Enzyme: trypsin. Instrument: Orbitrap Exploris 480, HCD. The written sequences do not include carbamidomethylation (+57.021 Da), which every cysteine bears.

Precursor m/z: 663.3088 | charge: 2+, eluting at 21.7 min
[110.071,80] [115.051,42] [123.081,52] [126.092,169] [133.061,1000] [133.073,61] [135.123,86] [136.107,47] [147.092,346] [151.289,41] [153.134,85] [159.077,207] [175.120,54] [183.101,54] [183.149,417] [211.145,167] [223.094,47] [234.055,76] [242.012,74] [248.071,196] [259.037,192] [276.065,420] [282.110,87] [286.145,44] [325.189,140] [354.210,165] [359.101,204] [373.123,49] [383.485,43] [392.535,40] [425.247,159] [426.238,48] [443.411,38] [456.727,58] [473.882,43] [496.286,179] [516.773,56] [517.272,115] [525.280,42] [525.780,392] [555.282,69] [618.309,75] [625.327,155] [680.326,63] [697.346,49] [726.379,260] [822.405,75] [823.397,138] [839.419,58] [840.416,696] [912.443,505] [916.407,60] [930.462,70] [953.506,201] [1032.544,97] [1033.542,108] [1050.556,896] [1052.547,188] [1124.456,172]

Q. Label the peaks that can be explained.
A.
1050.556,y10
840.416,y8
276.065,b2
183.149,internal PL-28
525.780,y10^2+
726.379,y7
159.077,internal AS
953.506,y9
248.071,a2
496.286,y5
211.145,internal PL
354.210,y3
425.247,y4
625.327,y6
325.189,internal PLN
823.397,y8-17
517.272,y10-17^2+
1033.542,y10-17
1032.544,y10-18
135.123,y1-18
153.134,y1
822.405,y8-18
555.282,internal PLNTE
516.773,y10-18^2+
373.123,b3
426.238,internal PLNT
136.107,y1-17

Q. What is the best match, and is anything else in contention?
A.
* DCPLNTEAASNK(+6), 99%

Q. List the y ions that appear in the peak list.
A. y1, y3, y4, y5, y6, y7, y8, y9 and y10.